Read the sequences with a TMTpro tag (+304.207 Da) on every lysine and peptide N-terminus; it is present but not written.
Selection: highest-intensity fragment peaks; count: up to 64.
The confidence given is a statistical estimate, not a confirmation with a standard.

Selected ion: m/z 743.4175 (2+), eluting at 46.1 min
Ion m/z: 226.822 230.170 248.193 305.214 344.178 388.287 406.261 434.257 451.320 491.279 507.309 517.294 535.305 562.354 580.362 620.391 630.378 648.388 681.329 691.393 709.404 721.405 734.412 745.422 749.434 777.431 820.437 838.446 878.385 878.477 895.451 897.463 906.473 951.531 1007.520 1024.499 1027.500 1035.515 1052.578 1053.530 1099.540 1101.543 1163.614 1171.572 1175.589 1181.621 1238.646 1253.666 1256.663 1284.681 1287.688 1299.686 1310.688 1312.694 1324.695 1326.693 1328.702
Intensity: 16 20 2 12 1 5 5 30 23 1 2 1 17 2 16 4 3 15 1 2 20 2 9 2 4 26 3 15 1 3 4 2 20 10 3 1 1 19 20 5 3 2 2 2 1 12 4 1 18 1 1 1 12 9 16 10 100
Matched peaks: 451.32 (y1), 580.36 (y2), 709.40 (y3), 838.45 (y4), 951.53 (y5), 1052.58 (y6), 434.26 (b1), 535.31 (b2), 648.39 (b3), 777.43 (b4), 906.47 (b5), 1035.52 (b6), 562.35 (y2-H2O), 691.39 (y3-H2O), 820.44 (y4-H2O), 517.29 (b2-H2O), 630.38 (b3-H2O), 406.26 (a1), 507.31 (a2), 620.39 (a3), 749.43 (a4), 878.48 (a5), 1007.52 (a6), 734.41 (prec-H2O²⁺), 344.18 (int(TLE)), 305.21 (tag ion)
Ranking:
#1 ETLEEEK: 99%
Elemental formula: C52[13C]14H110N10[15N]4O23 | Calculated mass: 1484.8219 Da | Intensity explained: 52% | Bonds covered: 6 of 6 | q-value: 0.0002 | Neutral mass: 1484.820 Da

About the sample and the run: Protease for the digest: trypsin. Acquisition was done on Orbitrap Fusion Lumos.